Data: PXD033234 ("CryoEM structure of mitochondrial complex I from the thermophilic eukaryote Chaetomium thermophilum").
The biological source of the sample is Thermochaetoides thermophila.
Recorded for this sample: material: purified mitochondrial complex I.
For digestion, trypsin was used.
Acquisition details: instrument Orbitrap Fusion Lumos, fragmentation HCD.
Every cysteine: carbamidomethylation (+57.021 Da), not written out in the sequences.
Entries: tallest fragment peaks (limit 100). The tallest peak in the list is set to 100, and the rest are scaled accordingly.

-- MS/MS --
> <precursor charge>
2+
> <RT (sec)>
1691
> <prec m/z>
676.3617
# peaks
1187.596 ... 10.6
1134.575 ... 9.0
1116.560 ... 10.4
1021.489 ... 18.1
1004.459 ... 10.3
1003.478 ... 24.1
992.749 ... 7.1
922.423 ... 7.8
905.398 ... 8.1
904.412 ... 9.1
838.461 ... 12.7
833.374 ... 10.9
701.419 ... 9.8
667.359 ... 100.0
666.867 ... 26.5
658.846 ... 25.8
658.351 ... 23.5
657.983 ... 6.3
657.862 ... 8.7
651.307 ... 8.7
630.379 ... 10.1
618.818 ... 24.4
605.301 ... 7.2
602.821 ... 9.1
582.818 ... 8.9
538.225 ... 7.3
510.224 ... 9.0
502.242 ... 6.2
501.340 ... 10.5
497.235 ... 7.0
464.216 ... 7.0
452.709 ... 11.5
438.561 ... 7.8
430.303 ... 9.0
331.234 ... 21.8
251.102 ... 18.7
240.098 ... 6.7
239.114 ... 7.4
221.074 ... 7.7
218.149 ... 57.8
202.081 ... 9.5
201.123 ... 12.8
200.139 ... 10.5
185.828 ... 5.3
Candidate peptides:
- QQKELAEAVIAK, carrying an aluminium ion in place of three protons (+23.958 Da) at an undetermined site (good)
Source protein: ATP synthase subunit 4 (CTHT_0003360, G0RZL3)
Residues: 204-215
Taxon: Chaetomium thermophilum
Observed mass: 1350.709 Da
Peaks accounted for: 667.359: precursor-H2O++ | 218.149: y2 | 1003.478: b9-H2O | 331.234: y3 | 1021.489: b9 | 201.123: y2-NH3 | 452.709: b8-H2O++ | 833.374: b7-H2O | 1187.596: b11-H2O | 501.340: y5 | 200.139: y2-H2O | 1116.560: b10-H2O | 1004.459: b9-NH3 | 630.379: y6 | 701.419: y7 | 904.412: b8-H2O | 1134.575: b10 | 510.224: a4 | 430.303: y4 | 651.307: b5 | 905.398: b8-NH3 | 922.423: b8 | 239.114: b2-H2O | 538.225: b4 | 240.098: b2-NH3 | 502.242: b9-H2O++